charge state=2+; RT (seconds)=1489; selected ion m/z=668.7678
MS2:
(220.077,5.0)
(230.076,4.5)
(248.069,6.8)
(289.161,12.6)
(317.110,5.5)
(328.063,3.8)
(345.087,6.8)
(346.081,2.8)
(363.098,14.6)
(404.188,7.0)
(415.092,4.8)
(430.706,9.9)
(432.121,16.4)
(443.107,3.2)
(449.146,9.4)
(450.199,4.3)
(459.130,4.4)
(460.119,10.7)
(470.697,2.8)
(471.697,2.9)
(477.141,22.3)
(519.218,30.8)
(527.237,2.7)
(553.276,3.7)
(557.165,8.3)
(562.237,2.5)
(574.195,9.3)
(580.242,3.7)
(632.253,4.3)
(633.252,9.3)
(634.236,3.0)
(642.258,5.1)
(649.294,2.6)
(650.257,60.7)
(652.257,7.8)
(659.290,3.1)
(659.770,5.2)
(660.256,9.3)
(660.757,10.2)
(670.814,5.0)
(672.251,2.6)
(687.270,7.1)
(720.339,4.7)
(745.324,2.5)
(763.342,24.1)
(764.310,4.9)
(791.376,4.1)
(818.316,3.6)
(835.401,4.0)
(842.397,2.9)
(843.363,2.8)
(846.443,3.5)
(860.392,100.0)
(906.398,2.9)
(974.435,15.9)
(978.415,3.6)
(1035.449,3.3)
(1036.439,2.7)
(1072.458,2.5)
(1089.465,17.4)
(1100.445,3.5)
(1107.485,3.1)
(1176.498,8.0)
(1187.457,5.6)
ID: C[+57.0215]SDNPIMDDNR, 99%
Modifications: carbamidomethylation on C1 | Monoisotopic mass: 1335.5183 Da | Precursor mass error: +2.0 ppm | Intensity explained: 76% | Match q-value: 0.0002 | Residues whose order the peaks leave open: N10-R11
Fragment assignments: a2+ (220.08), internal DN (230.08), b2+ (248.07), y2+ (289.16), internal SDN (317.11), b3-H2O+ (345.09), b3+ (363.10), y3+ (404.19), y7++ (430.71), a4+ (449.15), b4-H2O+ (459.13), b4-NH3+ (460.12), b4+ (477.14), y4+ (519.22), b5-NH3+ (557.17), b5+ (574.20), y10-NH3++ (580.24), y5-H2O+ (632.25), y5+ (650.26), precursor-H2O++ (659.77), precursor-NH3++ (660.26), precursor-NH3++ iso1 (660.76), b6+ (687.27), y6-H2O+ (745.32), y6+ (763.34), b7+ (818.32), y7-H2O+ (842.40), y7-NH3+ (843.36), y7+ (860.39), y8+ (974.44), y9+ (1089.47), y10+ (1176.50)

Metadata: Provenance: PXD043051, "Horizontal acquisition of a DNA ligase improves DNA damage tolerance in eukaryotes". The sample was obtained from Adineta vaga. Sample details: material: whole animal soluble protein extract. Protease: trypsin. Note that the instrument was timsTOF Pro.